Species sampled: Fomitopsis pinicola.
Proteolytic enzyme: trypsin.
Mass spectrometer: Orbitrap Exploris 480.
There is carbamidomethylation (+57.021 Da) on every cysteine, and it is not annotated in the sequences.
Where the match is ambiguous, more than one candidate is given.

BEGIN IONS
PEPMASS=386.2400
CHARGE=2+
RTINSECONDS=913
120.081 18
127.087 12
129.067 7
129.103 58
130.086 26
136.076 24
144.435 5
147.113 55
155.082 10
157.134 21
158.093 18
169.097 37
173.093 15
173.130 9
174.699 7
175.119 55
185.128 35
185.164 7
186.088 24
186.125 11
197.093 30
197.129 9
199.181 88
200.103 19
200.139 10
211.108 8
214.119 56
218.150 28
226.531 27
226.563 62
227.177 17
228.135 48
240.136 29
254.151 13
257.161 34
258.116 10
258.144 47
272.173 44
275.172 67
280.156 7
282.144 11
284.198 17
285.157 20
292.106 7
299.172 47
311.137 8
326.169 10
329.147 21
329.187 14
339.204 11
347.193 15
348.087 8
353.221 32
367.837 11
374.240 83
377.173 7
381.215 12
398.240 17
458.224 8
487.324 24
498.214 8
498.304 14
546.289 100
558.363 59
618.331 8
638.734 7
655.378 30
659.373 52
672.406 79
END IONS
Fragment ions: 374.240 (y3), 672.406 (y6), 275.172 (y2), 558.363 (y5), 129.103 (y1-H2O), 214.119 (b2), 147.113 (y1), 258.144 (y2-NH3), 299.172 (internal NAI), 257.161 (a3), 197.093 (b2-NH3), 655.378 (y6-NH3), 130.086 (y1-NH3), 487.324 (y4), 285.157 (b3), 398.240 (b4), 284.198 (internal AIV), 381.215 (b4-NH3), 186.125 (a2)
Top hit: VNAIVQK, almost certain, 99%
Mods: none | Monoisotopic mass: 770.4650 Da | Mass error: +0.5 ppm | Bond coverage: 6 of 6 | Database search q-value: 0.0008 | Protein: WW domain-containing protein (FOMPIDRAFT_162140, S8EGH5) | Measured neutral mass: 770.465 Da